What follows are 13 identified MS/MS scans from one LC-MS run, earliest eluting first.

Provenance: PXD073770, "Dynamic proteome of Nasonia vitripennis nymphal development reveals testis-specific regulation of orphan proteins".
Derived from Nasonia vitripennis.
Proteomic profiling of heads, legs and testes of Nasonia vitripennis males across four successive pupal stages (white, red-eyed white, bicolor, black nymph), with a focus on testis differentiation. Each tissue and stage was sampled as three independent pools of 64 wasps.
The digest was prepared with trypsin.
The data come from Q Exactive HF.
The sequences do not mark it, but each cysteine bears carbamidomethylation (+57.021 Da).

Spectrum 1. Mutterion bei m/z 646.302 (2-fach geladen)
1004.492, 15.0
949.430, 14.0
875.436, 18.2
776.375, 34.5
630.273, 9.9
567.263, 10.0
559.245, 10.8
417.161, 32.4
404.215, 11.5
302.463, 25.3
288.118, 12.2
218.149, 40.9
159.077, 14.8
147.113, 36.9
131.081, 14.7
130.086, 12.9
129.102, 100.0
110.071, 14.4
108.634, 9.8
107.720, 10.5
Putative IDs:
1. SAEEVKEN(deam)GEAK 98%
Monoisotopic mass: 1290.5939 Da | Intensity explained: 81% | Measured neutral mass: 1290.589 Da
Assignments: {"129.102": "y1-H2O+", "130.086": "y1-NH3+", "131.081": "a2+", "147.113": "y1+", "159.077": "b2+", "218.149": "y2+", "288.118": "b3+", "404.215": "y4+", "417.161": "b4+", "567.263": "y10++", "630.273": "y6-H2O+", "776.375": "y7+", "875.436": "y8+", "1004.492": "y9+"}

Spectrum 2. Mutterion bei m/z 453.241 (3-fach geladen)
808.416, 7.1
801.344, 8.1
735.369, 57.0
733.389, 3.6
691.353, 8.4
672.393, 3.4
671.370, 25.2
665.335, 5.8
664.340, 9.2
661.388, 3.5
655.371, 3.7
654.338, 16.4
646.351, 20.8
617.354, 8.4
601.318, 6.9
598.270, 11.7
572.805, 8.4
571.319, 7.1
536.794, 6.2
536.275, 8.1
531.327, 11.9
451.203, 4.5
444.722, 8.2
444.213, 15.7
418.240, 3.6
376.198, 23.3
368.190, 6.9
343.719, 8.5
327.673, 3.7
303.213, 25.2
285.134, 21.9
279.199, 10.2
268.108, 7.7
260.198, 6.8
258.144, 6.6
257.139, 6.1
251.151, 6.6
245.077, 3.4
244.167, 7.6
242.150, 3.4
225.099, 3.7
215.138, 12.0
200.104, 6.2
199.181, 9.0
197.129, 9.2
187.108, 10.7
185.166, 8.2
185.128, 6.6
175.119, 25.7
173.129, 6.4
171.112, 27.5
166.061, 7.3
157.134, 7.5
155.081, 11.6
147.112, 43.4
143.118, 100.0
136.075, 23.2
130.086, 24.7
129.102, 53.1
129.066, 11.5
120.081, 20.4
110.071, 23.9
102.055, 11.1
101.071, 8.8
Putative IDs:
1. FHGAANLDLDKR selected as M+1 99%
Monoisotopic mass: 1355.6946 Da | Intensity explained: 20% | Measured neutral mass: 1356.701 Da (M+1 peak)
Assignments: {"110.071": "immonium H", "120.081": "immonium F", "175.119": "y1+", "257.139": "a2+", "285.134": "b2+", "303.213": "y2+", "418.240": "y3+", "531.327": "y4+", "536.794": "y10++", "598.270": "b6+", "646.351": "y5+"}

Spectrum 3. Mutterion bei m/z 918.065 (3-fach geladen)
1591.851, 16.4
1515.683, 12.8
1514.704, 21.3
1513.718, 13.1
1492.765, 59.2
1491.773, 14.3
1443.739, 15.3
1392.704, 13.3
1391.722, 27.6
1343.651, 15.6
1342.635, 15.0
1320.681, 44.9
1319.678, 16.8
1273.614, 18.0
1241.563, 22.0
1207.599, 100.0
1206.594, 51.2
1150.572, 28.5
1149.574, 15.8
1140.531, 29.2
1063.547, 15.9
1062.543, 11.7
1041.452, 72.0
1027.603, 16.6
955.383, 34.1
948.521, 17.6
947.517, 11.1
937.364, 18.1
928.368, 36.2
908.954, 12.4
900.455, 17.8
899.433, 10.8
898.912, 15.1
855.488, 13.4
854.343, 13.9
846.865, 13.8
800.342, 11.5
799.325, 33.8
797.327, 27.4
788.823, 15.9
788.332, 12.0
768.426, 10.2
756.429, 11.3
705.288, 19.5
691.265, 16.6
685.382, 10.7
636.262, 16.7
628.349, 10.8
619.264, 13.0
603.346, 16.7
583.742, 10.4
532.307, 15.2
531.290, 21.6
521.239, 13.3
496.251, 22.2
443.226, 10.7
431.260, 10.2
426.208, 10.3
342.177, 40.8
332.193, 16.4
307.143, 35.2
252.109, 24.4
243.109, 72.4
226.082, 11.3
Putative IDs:
1. NHCAAHYTPNAGDTTVLEYDDVCK selected as M+1 99%
Monoisotopic mass: 2750.1701 Da | Intensity explained: 39% | Measured neutral mass: 2751.173 Da (M+1 peak)
Assignments: {"243.109": "internal NAG", "252.109": "b2+", "307.143": "y2+", "521.239": "y4+", "583.742": "b10++", "619.264": "b11++", "636.262": "y5+", "691.265": "b6+", "705.288": "b13++", "797.327": "b15-H2O++", "799.325": "y6+", "846.865": "b16-H2O++", "854.343": "b7+", "898.912": "y16++", "928.368": "y7+", "937.364": "b8-H2O+", "955.383": "b8+", "1041.452": "y8+", "1140.531": "y9+", "1241.563": "y10+", "1342.635": "y11+"}

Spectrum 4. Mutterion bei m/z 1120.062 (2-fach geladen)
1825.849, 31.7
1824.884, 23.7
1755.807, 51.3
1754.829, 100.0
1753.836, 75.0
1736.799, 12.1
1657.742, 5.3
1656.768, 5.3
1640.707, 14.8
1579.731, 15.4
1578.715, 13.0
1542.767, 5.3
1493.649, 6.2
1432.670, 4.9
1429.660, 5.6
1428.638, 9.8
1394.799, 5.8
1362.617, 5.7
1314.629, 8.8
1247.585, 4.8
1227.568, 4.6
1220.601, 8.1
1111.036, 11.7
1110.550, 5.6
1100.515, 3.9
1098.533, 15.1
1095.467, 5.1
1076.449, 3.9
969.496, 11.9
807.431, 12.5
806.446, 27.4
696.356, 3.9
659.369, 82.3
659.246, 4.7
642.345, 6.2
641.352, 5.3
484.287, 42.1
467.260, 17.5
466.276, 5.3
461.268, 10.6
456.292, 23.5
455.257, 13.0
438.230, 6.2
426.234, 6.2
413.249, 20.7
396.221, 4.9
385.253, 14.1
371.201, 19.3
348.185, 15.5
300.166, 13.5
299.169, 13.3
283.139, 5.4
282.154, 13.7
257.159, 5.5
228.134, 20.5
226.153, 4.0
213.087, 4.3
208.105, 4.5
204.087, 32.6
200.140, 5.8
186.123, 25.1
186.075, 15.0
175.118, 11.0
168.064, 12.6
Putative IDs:
1. GKNIAPDINSEEYFPTLNSK selected as M+2 90%
2. GKNIAPDIN(deam)SEEYFPTLNSK selected as M+1 10%
The extra dalton could be deamidation or an isotope peak.
Monoisotopic mass: 2236.1012 Da | Intensity explained: 69% | Measured neutral mass: 2238.109 Da (M+2 peak)
Assignments for the leading candidate: {"186.123": "b2+", "200.140": "internal NI-CO", "213.087": "internal PD", "228.134": "internal NI", "282.154": "b3-H2O+", "283.139": "b3-NH3+", "299.169": "internal NIA", "300.166": "b3+", "348.185": "y3+", "385.253": "a4+", "396.221": "b4-NH3+", "413.249": "b4+", "426.234": "internal PTLN", "456.292": "a5+", "461.268": "y4+", "466.276": "b5-H2O+", "467.260": "b5-NH3+", "484.287": "b5+", "641.352": "y6-H2O+", "642.345": "y6-NH3+", "659.369": "y6+", "696.356": "b7+", "806.446": "y7+", "969.496": "y8+", "1098.533": "y9+", "1110.550": "parent-NH3++", "1227.568": "y10+", "1314.629": "y11+", "1428.638": "y12+", "1578.715": "b14+", "1579.731": "b14+ iso1", "1656.768": "y14+", "1736.799": "y15-NH3+", "1753.836": "y15+", "1754.829": "y15+ iso1", "1824.884": "y16+"}

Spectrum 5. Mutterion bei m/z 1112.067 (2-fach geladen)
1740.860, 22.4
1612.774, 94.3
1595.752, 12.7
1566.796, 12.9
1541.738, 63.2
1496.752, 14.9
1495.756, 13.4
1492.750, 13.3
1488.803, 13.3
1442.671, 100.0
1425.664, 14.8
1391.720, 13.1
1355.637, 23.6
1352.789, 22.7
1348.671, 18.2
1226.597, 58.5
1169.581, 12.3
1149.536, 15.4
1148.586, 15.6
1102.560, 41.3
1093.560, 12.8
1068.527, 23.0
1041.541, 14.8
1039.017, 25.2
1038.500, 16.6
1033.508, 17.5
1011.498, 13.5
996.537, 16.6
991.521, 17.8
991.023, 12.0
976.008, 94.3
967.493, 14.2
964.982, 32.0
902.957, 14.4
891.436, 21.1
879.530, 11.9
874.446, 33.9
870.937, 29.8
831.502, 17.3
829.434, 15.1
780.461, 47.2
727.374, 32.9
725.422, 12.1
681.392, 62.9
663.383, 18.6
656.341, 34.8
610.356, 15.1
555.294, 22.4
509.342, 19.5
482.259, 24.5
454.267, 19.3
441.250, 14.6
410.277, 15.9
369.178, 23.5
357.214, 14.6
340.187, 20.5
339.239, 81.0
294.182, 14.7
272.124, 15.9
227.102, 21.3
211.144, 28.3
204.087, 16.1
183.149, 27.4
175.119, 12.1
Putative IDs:
1. AAEPLKAVSEGTGHFATNFFK selected as M+1 99%
Monoisotopic mass: 2221.1168 Da | Intensity explained: 79% | Measured neutral mass: 2222.119 Da (M+1 peak)
Assignments: {"183.149": "internal PL-CO", "211.144": "internal PL", "227.102": "internal EP", "272.124": "b3+", "294.182": "y2+", "339.239": "internal PLK", "340.187": "internal EPL", "369.178": "b4+", "410.277": "internal PLKA", "441.250": "y3+", "454.267": "a5+", "482.259": "b5+", "509.342": "internal PLKAV", "555.294": "y4+", "610.356": "b6+", "656.341": "y5+", "663.383": "b7-H2O+", "681.392": "b7+", "727.374": "y6+", "780.461": "b8+", "870.937": "y16++", "874.446": "y7+", "891.436": "b18++", "964.982": "b19++", "967.493": "y18-NH3++", "976.008": "y18++", "996.537": "b10+", "1011.498": "y8+", "1068.527": "y9+", "1102.560": "parent-H2O++", "1169.581": "y10+", "1226.597": "y11+", "1355.637": "y12+", "1442.671": "y13+", "1495.756": "b15+", "1496.752": "b15+ iso1", "1541.738": "y14+", "1566.796": "b16+", "1595.752": "y15-NH3+", "1612.774": "y15+", "1740.860": "y16+"}

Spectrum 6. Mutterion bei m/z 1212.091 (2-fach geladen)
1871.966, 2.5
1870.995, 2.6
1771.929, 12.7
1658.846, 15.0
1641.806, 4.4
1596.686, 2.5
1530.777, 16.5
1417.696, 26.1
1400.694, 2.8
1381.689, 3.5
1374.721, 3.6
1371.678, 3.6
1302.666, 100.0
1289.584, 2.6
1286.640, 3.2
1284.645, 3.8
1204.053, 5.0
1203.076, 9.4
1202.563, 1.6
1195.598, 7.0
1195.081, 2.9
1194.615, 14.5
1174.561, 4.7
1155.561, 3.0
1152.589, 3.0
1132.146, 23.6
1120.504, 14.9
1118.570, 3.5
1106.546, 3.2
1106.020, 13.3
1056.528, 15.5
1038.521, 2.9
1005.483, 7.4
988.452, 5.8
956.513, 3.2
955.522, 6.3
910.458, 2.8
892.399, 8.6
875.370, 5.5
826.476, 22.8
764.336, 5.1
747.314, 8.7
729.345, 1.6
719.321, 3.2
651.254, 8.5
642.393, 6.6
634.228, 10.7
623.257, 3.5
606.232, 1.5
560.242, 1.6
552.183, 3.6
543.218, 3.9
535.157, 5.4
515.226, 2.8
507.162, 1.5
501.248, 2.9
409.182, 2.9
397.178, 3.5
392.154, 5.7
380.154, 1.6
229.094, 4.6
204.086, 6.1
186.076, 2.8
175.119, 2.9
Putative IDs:
1. NGGYCVLQIDPSYEPSPIERK selected as M+1 99%
Monoisotopic mass: 2421.1635 Da | Intensity explained: 67% | Measured neutral mass: 2422.167 Da (M+1 peak)
Assignments: {"229.094": "b3+", "392.154": "b4+", "501.248": "internal CVLQ", "535.157": "b5-NH3+", "552.183": "b5+", "623.257": "a6+", "634.228": "b6-NH3+", "642.393": "y5+", "651.254": "b6+", "747.314": "b7-NH3+", "764.336": "b7+", "826.476": "y7+", "875.370": "b8-NH3+", "892.399": "b8+", "955.522": "y8+", "988.452": "b9-NH3+", "1005.483": "b9+", "1118.570": "y9+", "1120.504": "b10+", "1202.563": "parent-H2O++", "1203.076": "parent-NH3++", "1284.645": "y11-H2O+", "1302.666": "y11+", "1417.696": "y12+", "1530.777": "y13+", "1596.686": "b14+", "1641.806": "y14-NH3+", "1658.846": "y14+", "1771.929": "y15+", "1870.995": "y16+"}

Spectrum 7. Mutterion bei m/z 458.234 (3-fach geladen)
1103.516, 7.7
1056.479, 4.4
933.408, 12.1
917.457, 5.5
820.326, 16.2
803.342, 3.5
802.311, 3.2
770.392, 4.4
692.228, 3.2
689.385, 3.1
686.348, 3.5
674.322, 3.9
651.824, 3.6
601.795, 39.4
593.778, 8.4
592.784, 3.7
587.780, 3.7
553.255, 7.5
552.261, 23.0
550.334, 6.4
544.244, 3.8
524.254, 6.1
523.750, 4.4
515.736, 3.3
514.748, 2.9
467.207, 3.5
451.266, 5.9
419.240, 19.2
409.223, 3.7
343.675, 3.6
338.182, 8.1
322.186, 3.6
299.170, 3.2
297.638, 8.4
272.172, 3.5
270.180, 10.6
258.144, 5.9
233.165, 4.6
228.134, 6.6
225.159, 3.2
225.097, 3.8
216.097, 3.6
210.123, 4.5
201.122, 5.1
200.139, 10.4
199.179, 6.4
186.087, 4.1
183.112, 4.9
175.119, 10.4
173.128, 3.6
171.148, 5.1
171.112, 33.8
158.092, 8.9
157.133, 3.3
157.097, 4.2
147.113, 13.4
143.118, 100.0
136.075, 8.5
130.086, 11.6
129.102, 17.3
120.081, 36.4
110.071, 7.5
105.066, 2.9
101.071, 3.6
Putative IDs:
1. AVVGLISQFCEK, carrying a sodium ion in place of a proton (+21.982 Da) at an undetermined site 90%
Measured neutral mass: 1371.680 Da
Assignments: {"101.071": "immonium Q", "120.081": "immonium F", "129.102": "y1-H2O+", "130.086": "y1-NH3+", "143.118": "a2+", "147.113": "y1+", "157.097": "internal VG", "171.112": "b2+", "173.128": "internal IS-CO", "183.112": "internal IS-H2O", "201.122": "internal IS", "216.097": "internal SQ", "270.180": "b3+", "467.207": "y7++", "514.748": "y8-H2O++", "523.750": "y8++", "552.261": "y9++", "592.784": "y10-H2O++", "601.795": "y10++", "802.311": "y6-H2O+", "820.326": "y6+", "933.408": "y7+", "1103.516": "y9+"}

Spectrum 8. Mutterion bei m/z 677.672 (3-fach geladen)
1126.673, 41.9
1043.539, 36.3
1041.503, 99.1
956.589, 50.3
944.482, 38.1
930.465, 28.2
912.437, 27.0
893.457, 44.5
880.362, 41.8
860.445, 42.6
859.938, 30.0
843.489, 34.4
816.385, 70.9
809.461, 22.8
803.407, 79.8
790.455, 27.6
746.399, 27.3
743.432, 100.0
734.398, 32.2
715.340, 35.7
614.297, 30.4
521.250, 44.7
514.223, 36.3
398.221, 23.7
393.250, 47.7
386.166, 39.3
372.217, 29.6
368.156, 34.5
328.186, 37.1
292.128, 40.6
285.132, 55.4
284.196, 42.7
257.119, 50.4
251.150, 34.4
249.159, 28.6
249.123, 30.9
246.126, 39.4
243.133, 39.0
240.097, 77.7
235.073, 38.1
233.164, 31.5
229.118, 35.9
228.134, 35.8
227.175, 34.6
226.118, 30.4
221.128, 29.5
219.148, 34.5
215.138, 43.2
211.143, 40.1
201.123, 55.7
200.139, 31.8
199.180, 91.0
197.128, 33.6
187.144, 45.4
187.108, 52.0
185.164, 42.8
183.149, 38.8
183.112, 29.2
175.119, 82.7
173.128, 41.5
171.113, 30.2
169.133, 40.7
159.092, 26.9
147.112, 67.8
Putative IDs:
1. AGYVIENLEPQTTYEFR selected as M+1 98%
Monoisotopic mass: 2028.9793 Da | Intensity explained: 17% | Measured neutral mass: 2029.994 Da (M+1 peak)
Assignments: {"175.119": "y1+", "226.118": "y3++", "292.128": "b3+", "521.250": "y8++", "614.297": "y4+", "715.340": "y5+", "816.385": "y6+", "860.445": "b8+", "1041.503": "y8+"}

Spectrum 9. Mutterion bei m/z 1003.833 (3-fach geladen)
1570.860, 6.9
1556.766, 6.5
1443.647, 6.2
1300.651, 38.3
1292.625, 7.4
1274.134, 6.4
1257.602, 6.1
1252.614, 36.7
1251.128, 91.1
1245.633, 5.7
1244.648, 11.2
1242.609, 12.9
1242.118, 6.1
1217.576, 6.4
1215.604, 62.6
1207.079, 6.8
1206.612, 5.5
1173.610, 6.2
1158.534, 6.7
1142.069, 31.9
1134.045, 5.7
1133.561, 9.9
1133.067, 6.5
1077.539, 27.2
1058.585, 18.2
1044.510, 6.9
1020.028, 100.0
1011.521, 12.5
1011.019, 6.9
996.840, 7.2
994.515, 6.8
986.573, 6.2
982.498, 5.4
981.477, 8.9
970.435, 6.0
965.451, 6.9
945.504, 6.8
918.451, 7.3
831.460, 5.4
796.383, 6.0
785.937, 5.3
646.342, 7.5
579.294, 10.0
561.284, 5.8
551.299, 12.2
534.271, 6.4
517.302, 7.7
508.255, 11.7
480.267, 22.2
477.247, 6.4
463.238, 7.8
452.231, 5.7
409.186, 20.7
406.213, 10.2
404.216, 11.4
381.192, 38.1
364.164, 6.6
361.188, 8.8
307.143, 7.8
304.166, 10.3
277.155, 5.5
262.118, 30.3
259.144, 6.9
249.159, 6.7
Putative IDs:
1. GFGFVAFEDPNAADRAVADLNGKEIAEGK selected as M+1 99%
Monoisotopic mass: 3007.4676 Da | Intensity explained: 73% | Measured neutral mass: 3008.477 Da (M+1 peak)
Assignments: {"262.118": "b3+", "304.166": "internal GFV", "381.192": "a4+", "404.216": "y4+", "409.186": "b4+", "508.255": "b5+", "517.302": "y5+", "551.299": "a6+", "561.284": "b6-H2O+", "579.294": "b6+", "646.342": "y6+", "785.937": "y15++", "831.460": "y8+", "918.451": "b18++", "945.504": "y9+", "970.435": "b9+", "1011.019": "y20-H2O++", "1011.521": "y20-NH3++", "1020.028": "y20++", "1058.585": "y10+", "1077.539": "y21++", "1133.067": "y22-H2O++", "1133.561": "y22-NH3++", "1142.069": "y22++", "1173.610": "y11+", "1206.612": "y23-H2O++", "1207.079": "y23-NH3++", "1215.604": "y23++", "1242.118": "y24-H2O++", "1242.609": "y24-NH3++", "1244.648": "y12+", "1251.128": "y24++", "1300.651": "y25++", "1570.860": "y15+"}

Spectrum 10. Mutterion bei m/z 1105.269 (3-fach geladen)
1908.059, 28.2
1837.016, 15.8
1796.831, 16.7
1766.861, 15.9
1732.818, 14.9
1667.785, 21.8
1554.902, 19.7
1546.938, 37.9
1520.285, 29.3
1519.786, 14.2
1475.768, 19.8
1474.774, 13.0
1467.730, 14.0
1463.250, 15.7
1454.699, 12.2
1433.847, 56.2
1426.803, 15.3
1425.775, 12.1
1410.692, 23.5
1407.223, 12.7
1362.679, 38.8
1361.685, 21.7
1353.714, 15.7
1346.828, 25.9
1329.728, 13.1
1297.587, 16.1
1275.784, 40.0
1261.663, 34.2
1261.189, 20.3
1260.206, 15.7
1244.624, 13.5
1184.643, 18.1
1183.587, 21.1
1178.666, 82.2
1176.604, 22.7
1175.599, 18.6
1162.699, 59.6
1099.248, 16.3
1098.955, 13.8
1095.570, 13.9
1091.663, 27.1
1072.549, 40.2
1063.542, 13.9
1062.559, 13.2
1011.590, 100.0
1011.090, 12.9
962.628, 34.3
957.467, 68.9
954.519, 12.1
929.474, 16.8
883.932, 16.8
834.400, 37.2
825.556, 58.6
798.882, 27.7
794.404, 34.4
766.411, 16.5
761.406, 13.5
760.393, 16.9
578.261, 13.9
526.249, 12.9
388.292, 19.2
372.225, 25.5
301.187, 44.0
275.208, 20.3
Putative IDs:
1. IVTVEDHYPEGGLGEAVLSAIAEHPNLILKK selected as M+1 99%
Monoisotopic mass: 3311.7765 Da | Intensity explained: 54% | Measured neutral mass: 3312.785 Da (M+1 peak)
Assignments: {"275.208": "y2+", "388.292": "y3+", "766.411": "a7+", "794.404": "b7+", "798.882": "b15++", "825.556": "y7+", "834.400": "b16++", "883.932": "b17++", "929.474": "a8+", "957.467": "b8+", "962.628": "y8+", "1091.663": "y9+", "1099.248": "parent-NH3+++", "1162.699": "y10+", "1178.666": "y23++", "1244.624": "b24++", "1260.206": "y24++", "1275.784": "y11+", "1297.587": "b12+", "1346.828": "y12+", "1410.692": "b13+", "1433.847": "y13+", "1463.250": "b28++", "1467.730": "b14+", "1519.786": "b29++", "1520.285": "b29++ iso1", "1546.938": "y14+", "1667.785": "b16+", "1766.861": "b17+"}

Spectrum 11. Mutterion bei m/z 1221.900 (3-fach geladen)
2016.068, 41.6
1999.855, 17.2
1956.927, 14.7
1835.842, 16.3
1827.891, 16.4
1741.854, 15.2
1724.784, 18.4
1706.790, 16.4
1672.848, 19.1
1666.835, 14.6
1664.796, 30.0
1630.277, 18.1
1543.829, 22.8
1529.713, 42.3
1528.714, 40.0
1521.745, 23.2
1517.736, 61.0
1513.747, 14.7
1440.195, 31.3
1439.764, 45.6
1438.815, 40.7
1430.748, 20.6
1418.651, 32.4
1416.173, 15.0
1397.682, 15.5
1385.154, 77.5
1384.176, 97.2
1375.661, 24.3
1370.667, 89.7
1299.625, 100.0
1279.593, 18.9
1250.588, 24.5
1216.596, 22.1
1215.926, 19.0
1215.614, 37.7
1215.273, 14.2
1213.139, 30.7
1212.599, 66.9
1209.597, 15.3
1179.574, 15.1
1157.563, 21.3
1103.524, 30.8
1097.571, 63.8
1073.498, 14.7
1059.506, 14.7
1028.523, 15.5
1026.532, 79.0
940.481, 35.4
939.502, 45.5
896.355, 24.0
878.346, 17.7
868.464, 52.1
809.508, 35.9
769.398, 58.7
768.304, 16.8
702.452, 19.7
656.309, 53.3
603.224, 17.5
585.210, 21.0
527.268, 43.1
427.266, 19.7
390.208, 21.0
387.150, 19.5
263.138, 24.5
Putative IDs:
1. SESTSEFQPLEDKEVEYFFASDASAVIEHTNR selected as M+1 99%
Monoisotopic mass: 3661.6696 Da | Intensity explained: 53% | Measured neutral mass: 3662.678 Da (M+1 peak)
Assignments: {"387.150": "b4-H2O+", "390.208": "y3+", "527.268": "y4+", "603.224": "b6-H2O+", "656.309": "y5+", "768.304": "b7+", "769.398": "y6+", "868.464": "y7+", "878.346": "b8-H2O+", "896.355": "b8+", "939.502": "y8+", "1026.532": "y9+", "1073.498": "b18++", "1097.571": "y10+", "1212.599": "y11+", "1299.625": "y12+", "1370.667": "y13+", "1375.661": "y24-NH3++", "1384.176": "y24++", "1517.736": "y14+", "1521.745": "y26++", "1664.796": "y15+", "1706.790": "b15+", "1827.891": "y16+", "1835.842": "b16+", "1956.927": "y17+"}

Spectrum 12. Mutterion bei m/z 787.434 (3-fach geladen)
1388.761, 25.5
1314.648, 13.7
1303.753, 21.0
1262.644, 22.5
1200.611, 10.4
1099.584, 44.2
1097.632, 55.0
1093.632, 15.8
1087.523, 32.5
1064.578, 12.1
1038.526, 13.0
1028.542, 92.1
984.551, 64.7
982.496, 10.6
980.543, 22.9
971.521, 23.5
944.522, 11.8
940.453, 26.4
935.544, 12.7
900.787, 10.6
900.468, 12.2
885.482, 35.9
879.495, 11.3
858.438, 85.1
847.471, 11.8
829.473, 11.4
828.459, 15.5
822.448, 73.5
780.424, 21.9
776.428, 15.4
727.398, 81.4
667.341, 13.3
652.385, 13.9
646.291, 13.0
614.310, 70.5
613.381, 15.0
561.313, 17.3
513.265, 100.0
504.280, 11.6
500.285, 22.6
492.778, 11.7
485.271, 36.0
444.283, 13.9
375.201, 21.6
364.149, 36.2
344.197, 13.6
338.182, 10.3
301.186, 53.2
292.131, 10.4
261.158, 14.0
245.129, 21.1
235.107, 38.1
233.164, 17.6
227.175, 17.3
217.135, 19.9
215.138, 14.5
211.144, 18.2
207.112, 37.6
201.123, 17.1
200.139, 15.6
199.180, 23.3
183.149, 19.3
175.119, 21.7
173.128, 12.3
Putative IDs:
1. KENIPFVGVLYAGLMITPDGPK selected as M+1 99%
Monoisotopic mass: 2358.2657 Da | Intensity explained: 60% | Measured neutral mass: 2359.280 Da (M+1 peak)
Assignments: {"183.149": "internal IP-CO", "207.112": "internal YA-CO", "211.144": "internal IP", "215.138": "internal IT", "217.135": "internal PF-CO", "235.107": "internal YA", "245.129": "internal PF", "292.131": "internal YAG", "301.186": "y3+", "344.197": "internal PFV", "485.271": "b4+", "492.778": "b9++", "500.285": "internal PFVGV", "513.265": "y5+", "614.310": "y6+", "727.398": "y7+", "828.459": "b7+", "858.438": "y8+", "885.482": "b8+", "971.521": "y9+", "984.551": "b9+", "1028.542": "y10+", "1097.632": "b10+", "1099.584": "y11+", "1262.644": "y12+", "1388.761": "b13+"}

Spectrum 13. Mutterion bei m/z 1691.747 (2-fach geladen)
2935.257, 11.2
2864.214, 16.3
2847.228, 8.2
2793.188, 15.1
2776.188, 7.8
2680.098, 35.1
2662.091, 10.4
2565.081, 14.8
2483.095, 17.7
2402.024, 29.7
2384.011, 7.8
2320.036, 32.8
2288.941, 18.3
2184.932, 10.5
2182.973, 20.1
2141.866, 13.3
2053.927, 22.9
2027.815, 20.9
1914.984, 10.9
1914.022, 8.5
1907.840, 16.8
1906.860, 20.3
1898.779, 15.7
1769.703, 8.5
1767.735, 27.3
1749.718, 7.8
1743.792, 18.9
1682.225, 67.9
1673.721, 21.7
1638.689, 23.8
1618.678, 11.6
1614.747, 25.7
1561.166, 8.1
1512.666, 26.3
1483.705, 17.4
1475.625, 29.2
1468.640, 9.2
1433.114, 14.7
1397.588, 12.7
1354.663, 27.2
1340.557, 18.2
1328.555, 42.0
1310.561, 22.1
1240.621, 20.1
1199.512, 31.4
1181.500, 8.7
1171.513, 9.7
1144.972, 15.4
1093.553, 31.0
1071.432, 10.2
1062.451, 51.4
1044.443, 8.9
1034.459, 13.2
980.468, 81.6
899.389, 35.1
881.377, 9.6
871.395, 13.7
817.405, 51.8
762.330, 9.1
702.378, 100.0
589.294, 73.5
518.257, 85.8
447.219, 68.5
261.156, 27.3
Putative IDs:
1. EIDFQEHYHEFYEMENFIYDLAAGENK selected as M+1 99%
Monoisotopic mass: 3380.4608 Da | Intensity explained: 90% | Measured neutral mass: 3381.479 Da (M+1 peak)
Assignments: {"261.156": "y2+", "447.219": "y4+", "518.257": "y5+", "589.294": "y6+", "702.378": "y7+", "762.330": "b6+", "817.405": "y8+", "871.395": "a7+", "881.377": "b7-H2O+", "899.389": "b7+", "980.468": "y9+", "1034.459": "a8+", "1044.443": "b8-H2O+", "1062.451": "b8+", "1071.432": "b16++", "1093.553": "y10+", "1144.972": "b17++", "1171.513": "a9+", "1181.500": "b9-H2O+", "1199.512": "b9+", "1240.621": "y11+", "1328.555": "b10+", "1340.557": "b20++", "1354.663": "y12+", "1475.625": "b11+", "1483.705": "y13+", "1512.666": "y24++", "1561.166": "b25++", "1614.747": "y14+", "1638.689": "b12+", "1682.225": "parent-H2O++", "1743.792": "y15+", "1749.718": "b13-H2O+", "1767.735": "b13+", "1898.779": "b14+", "1906.860": "y16+", "2027.815": "b15+", "2053.927": "y17+", "2141.866": "b16+", "2182.973": "y18+", "2288.941": "b17+", "2320.036": "y19+", "2384.011": "b18-H2O+", "2402.024": "b18+", "2483.095": "y20+", "2565.081": "b19+", "2662.091": "b20-H2O+", "2680.098": "b20+", "2793.188": "b21+", "2864.214": "b22+", "2935.257": "b23+"}